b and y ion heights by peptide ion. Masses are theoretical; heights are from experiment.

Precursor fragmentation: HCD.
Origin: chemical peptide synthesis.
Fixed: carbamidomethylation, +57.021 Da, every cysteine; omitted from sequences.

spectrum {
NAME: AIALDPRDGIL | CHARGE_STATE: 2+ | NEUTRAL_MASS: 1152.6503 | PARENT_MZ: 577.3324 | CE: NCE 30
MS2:
132.102 (4) (y1) | 185.128 (36) (b2) | 256.166 (23) (b3) | 369.250 (2) (b4) | 484.277 (2) (b5) | 670.388 (100) (y6)
785.415 (11) (y7) | 898.499 (10) (y8) | 909.479 (2) (b9) | 969.536 (35) (y9) | 1022.563 (3) (b10)
}

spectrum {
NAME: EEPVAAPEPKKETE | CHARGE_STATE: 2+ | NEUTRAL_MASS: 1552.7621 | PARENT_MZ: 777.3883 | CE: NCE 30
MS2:
249.108 (5) (y2) | 259.092 (19) (b2) | 356.145 (10) (b3) | 455.214 (12) (b4) | 479.248 (13) (y8^2) | 506.246 (8) (y4)
526.251 (16) (b5) | 550.285 (10) (y10^2) | 597.288 (23) (b6) | 648.346 (100) (y12^2) | 703.862 (8) (b13^2) | 731.393 (29) (y6)
957.489 (87) (y8) | 1028.526 (25) (y9) | 1099.563 (35) (y10) | 1198.631 (8) (y11) | 1295.684 (10) (y12)
}

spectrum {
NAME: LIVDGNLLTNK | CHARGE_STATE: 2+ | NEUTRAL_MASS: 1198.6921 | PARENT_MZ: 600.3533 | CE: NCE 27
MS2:
147.113 (2) (y1) | 227.175 (54) (b2) | 261.156 (3) (y2) | 326.244 (5) (b3) | 362.203 (8) (y3) | 441.271 (2) (b4)
475.287 (5) (y4) | 487.269 (9) (y9^2) | 543.811 (2) (y10^2) | 588.372 (3) (y5) | 612.335 (1) (b6) | 702.414 (2) (y6)
759.436 (14) (y7) | 874.463 (36) (y8) | 973.531 (100) (y9) | 1086.615 (4) (y10)
}

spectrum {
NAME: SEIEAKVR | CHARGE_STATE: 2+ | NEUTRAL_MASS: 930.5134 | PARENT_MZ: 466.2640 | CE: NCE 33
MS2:
175.119 (13) (y1) | 217.082 (68) (b2) | 237.163 (2) (y4^2) | 274.187 (6) (y2) | 301.685 (4) (y5^2) | 330.166 (8) (b3)
358.227 (33) (y6^2) | 402.282 (15) (y3) | 422.748 (6) (y7^2) | 459.209 (4) (b4) | 473.319 (58) (y4) | 602.362 (100) (y5)
715.446 (82) (y6) | 844.489 (3) (y7)
}

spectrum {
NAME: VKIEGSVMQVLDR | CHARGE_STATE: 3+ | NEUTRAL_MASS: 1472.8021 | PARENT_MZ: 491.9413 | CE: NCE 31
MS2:
175.119 (36) (y1) | 202.119 (2) (y3^2) | 228.171 (6) (b2) | 251.653 (3) (y4^2) | 290.146 (25) (y2) | 307.679 (2) (b6^2)
315.682 (2) (y5^2) | 341.255 (3) (b3) | 357.213 (2) (b7^2) | 381.202 (6) (y6^2) | 403.230 (81) (y3) | 422.733 (2) (b8^2)
470.297 (3) (b4) | 474.253 (2) (y8^2) | 486.763 (2) (b9^2) | 502.298 (100) (y4) | 614.351 (34) (b6) | 623.827 (2) (y11^2)
630.357 (80) (y5) | 713.419 (57) (b7) | 761.397 (24) (y6) | 844.460 (15) (b8) | 860.466 (3) (y7) | 972.518 (11) (b9)
1004.519 (2) (y9)
}

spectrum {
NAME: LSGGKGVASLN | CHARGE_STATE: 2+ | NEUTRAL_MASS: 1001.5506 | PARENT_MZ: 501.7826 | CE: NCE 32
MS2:
133.061 (100) (y1) | 201.123 (20) (b2) | 246.145 (14) (y2) | 315.166 (4) (b4) | 333.177 (1) (y3) | 379.214 (2) (b9^2)
404.214 (2) (y4) | 443.261 (8) (b5) | 500.283 (7) (b6) | 599.351 (13) (b7) | 670.388 (22) (b8) | 688.399 (2) (y7)
745.420 (1) (y8) | 757.420 (42) (b9) | 802.442 (18) (y9) | 870.504 (16) (b10) | 889.474 (20) (y10)
}

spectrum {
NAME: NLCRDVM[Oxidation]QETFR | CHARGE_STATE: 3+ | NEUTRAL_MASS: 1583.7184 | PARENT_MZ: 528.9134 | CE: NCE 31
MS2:
175.119 (18) (y1) | 228.134 (16) (b2) | 322.187 (6) (y2) | 330.150 (3) (b5^2) | 379.684 (2) (b6^2) | 388.165 (2) (b3)
414.189 (6) (y6^2) | 423.235 (30) (y3) | 453.202 (2) (b7^2) | 463.724 (1) (y7^2) | 544.266 (3) (b4) | 552.278 (26) (y4)
599.288 (13) (y9^2) | 659.293 (12) (b5) | 679.303 (100) (y10^2) | 680.336 (46) (y5) | 735.845 (14) (y11^2) | 758.361 (9) (b6)
827.372 (4) (y6) | 905.397 (4) (b7)
}

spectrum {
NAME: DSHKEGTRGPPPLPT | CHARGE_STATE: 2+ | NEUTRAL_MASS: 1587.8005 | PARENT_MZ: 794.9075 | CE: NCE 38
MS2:
217.118 (100) (y2) | 340.125 (20) (b3) | 427.255 (1) (y4) | 468.220 (10) (b4) | 484.731 (2) (b9^2) | 524.308 (8) (y5)
533.257 (14) (b10^2) | 581.784 (34) (b11^2) | 597.263 (7) (b5) | 621.361 (2) (y6) | 630.310 (16) (b12^2) | 686.852 (8) (b13^2)
693.878 (2) (y13^2) | 834.483 (2) (y8) | 911.433 (3) (b8) | 935.531 (3) (y9) | 968.454 (4) (b9) | 992.552 (14) (y10)
1065.507 (3) (b10) | 1121.595 (24) (y11) | 1162.560 (2) (b11) | 1249.690 (12) (y12) | 1372.697 (6) (b13)
}

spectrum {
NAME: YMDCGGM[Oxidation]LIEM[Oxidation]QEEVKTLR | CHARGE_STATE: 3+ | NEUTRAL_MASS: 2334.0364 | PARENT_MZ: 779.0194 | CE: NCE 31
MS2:
175.119 (93) (y1) | 288.203 (29) (y2) | 295.111 (79) (b2) | 389.251 (100) (y3) | 410.138 (71) (b3) | 517.346 (71) (y4)
575.300 (21) (y9^2) | 616.414 (57) (y5) | 639.822 (43) (y10^2) | 696.364 (50) (y11^2) | 745.457 (64) (y6) | 752.906 (29) (y12^2)
831.247 (14) (b7) | 874.499 (57) (y7) | 883.445 (36) (y15^2) | 963.460 (29) (y16^2) | 1002.558 (64) (y8) | 1020.974 (57) (y17^2)
1149.593 (36) (y9) | 1278.636 (93) (y10) | 1391.720 (29) (y11)
}

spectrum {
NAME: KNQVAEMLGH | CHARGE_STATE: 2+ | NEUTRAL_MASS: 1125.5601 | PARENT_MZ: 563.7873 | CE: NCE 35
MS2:
156.077 (100) (y1) | 213.098 (52) (y2) | 243.145 (6) (b2) | 326.182 (19) (y3) | 371.204 (4) (b3) | 457.223 (11) (y4)
470.272 (3) (b4) | 541.309 (2) (b5) | 586.265 (6) (y5) | 657.302 (15) (y6) | 670.352 (4) (b6) | 756.371 (7) (y7)
801.392 (4) (b7) | 884.429 (3) (y8) | 914.476 (2) (b8) | 971.498 (3) (b9) | 998.472 (6) (y9)
}

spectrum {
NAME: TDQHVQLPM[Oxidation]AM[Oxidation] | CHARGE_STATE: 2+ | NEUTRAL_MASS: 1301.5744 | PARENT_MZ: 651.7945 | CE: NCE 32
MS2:
166.053 (58) (y1) | 217.082 (2) (b2) | 237.090 (51) (y2) | 345.140 (3) (b3) | 355.167 (3) (b6^2) | 384.126 (11) (y3)
411.709 (5) (b7^2) | 460.235 (14) (b8^2) | 481.179 (100) (y4) | 482.199 (39) (b4) | 533.753 (9) (b9^2) | 569.271 (3) (b10^2)
581.268 (50) (b5) | 594.263 (12) (y5) | 709.326 (77) (b6) | 822.410 (88) (b7) | 919.463 (4) (b8) | 1066.499 (12) (b9)
1137.536 (6) (b10)
}

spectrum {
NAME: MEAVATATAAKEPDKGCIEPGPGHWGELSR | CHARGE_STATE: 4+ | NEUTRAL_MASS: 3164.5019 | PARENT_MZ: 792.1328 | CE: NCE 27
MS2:
261.090 (60) (b2) | 332.127 (60) (b3) | 431.196 (20) (b4) | 596.797 (60) (y11^2) | 747.378 (10) (y6) | 786.390 (20) (b16^2)
831.404 (20) (y23^3) | 855.083 (30) (y24^3) | 888.766 (50) (y25^3) | 890.433 (10) (y16^2) | 912.445 (100) (y26^3) | 945.468 (20) (y27^3)
969.147 (50) (y28^3) | 1012.161 (10) (y29^3) | 1192.586 (20) (y11)
}